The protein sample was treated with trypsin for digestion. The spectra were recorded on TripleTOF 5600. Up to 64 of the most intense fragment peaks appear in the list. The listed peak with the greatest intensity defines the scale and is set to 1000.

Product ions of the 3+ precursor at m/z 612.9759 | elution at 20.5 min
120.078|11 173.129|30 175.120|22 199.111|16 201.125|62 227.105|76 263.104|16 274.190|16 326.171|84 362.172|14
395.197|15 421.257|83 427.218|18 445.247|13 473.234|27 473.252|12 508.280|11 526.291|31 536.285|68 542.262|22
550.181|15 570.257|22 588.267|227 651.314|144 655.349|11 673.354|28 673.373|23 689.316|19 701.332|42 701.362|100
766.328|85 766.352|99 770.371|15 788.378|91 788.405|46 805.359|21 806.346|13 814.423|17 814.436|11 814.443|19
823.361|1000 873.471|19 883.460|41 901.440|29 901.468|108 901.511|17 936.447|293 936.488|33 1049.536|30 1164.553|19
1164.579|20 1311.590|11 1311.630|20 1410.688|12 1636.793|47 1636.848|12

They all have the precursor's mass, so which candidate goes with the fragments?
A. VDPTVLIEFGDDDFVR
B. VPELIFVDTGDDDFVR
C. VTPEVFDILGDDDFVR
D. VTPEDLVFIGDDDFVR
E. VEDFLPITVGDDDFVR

Answer: C
How many b and y ions does each candidate match? 7 for A, 8 for B, 20 for C, 15 for D and 9 for E.

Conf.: confident
Assigned peaks: 823.361 -> y7, 936.447 -> y8, 588.267 -> internal-PEVFD, 651.314 -> y5, 901.468 -> b8, 788.378 -> b7, 766.328 -> y6, 326.171 -> internal-PEV, 421.257 -> y3, 227.105 -> internal-PE, 536.285 -> y4, 201.125 -> b2, 1636.793 -> y14, 883.460 -> b8-H2O, 526.291 -> b5, 173.129 -> a2, 1049.536 -> y9, 673.354 -> b6, 175.120 -> y1, 805.359 -> y7-H2O, 1311.630 -> y11, 1164.553 -> y10, 873.471 -> a8, 427.218 -> b4, 274.190 -> y2, 263.104 -> internal-FD, 770.371 -> y13^2, 362.172 -> internal-VFD, 806.346 -> y7-NH3, 1410.688 -> y12, 120.078 -> imm(F), 508.280 -> b5-H2O, 655.349 -> b6-H2O